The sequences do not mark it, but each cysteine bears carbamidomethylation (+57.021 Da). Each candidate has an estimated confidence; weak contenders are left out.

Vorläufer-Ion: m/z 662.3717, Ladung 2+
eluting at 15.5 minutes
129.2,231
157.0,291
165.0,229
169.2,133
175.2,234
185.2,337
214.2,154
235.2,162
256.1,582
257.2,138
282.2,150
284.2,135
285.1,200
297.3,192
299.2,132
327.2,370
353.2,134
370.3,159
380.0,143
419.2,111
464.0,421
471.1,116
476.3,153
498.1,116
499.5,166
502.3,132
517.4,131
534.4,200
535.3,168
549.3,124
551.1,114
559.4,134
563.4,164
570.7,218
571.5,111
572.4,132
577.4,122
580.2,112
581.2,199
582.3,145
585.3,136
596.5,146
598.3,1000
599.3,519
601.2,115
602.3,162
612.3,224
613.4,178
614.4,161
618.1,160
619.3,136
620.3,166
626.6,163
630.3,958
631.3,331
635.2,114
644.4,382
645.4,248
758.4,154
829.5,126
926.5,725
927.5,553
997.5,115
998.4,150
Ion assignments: 419.2 = y5 | 476.3 = y6 | 630.3 = y8 | 758.4 = y9 | 829.5 = y10 | 926.5 = y11 | 464.0 = y11(2+) | 997.5 = y12 | 499.5 = y12(2+) | 185.2 = b2 | 256.1 = b3 | 327.2 = b4 | 612.3 = y8-18 | 299.2 = a4 | 370.3 = a5 | 631.3 = y8 isotope
Hits: {"ALAAAPAKPGGAGGSK": "99%"}
Modified residues: none | Elemental formula: C57H98N18O18 | Taxon: Homo sapiens | Neutral mass: 1322.729 Da | Termini: one end was not made by the enzyme | Order not fixed by the main ion series: A1-L2, P9-G10, A12-K16

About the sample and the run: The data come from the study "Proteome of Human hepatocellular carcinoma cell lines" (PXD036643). The specimen is from Homo sapiens. Sample conditions: run type: fraction series; strain: HCCLM3; material: cultured cells; health: hepatocellular carcinoma; medium: DMEM with 10% fetal bovine serum; extract: whole-cell lysate tryptic peptides, high-pH reversed-phase fractionated; fraction: 4. Digest: trypsin. Instrument and fragmentation method: Q Exactive HF, HCD. Fragments were measured at unit resolution, so match them within 0.5 m/z.